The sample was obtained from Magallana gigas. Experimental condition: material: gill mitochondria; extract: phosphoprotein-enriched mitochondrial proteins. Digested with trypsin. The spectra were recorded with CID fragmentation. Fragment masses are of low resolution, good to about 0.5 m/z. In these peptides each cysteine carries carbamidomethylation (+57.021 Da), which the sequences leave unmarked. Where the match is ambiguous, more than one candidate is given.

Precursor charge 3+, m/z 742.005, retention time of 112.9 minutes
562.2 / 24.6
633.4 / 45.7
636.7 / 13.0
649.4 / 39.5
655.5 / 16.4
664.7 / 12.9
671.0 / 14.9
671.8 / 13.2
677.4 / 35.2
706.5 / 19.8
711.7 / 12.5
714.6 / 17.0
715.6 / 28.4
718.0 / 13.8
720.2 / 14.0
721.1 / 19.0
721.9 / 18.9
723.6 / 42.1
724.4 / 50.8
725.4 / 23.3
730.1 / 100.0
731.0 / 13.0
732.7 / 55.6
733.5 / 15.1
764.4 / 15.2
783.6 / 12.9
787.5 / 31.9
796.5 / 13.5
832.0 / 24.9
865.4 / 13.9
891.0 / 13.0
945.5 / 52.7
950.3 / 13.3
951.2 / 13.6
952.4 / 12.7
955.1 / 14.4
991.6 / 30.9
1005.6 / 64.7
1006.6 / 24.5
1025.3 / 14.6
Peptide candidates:
#1 ELPVENTTDCLSTMANICR [90%]
Chemical formula: C89H150N26O34S3
Explained intensity: 29%
Precursor neutral mass: 2222.993 Da
Peak annotations: 945.5 = b17^2 | 633.4 = y5 | 787.5 = b14-18^2 | 991.6 = y17^2 | 832.0 = b15^2 | 562.2 = y4 | 764.4 = y6 | 671.0 = y11^2 | 865.4 = y7 | 796.5 = b14^2 | 783.6 = b7 | 952.4 = y8